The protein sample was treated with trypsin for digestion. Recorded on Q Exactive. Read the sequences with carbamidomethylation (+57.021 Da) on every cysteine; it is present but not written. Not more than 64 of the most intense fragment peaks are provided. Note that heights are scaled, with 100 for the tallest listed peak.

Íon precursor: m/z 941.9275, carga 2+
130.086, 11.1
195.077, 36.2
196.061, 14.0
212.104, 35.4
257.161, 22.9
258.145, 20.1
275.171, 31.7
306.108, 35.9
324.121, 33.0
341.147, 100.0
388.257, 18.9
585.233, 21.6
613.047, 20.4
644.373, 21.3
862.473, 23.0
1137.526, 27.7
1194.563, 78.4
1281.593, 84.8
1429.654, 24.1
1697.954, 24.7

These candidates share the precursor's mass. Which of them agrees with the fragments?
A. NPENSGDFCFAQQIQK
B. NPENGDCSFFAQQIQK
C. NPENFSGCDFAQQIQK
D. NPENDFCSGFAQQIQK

C

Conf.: high, 99%
Assigned peaks: 130.086 -> y1-NH3 | 195.077 -> b2-NH3 | 212.104 -> b2 | 257.161 -> y2-H2O | 258.145 -> y2-NH3 | 275.171 -> y2 | 324.121 -> b3-NH3 | 341.147 -> b3 | 388.257 -> y3 | 585.233 -> b5-NH3 | 644.373 -> y5 | 862.473 -> y7 | 1137.526 -> y9 | 1194.563 -> y10 | 1281.593 -> y11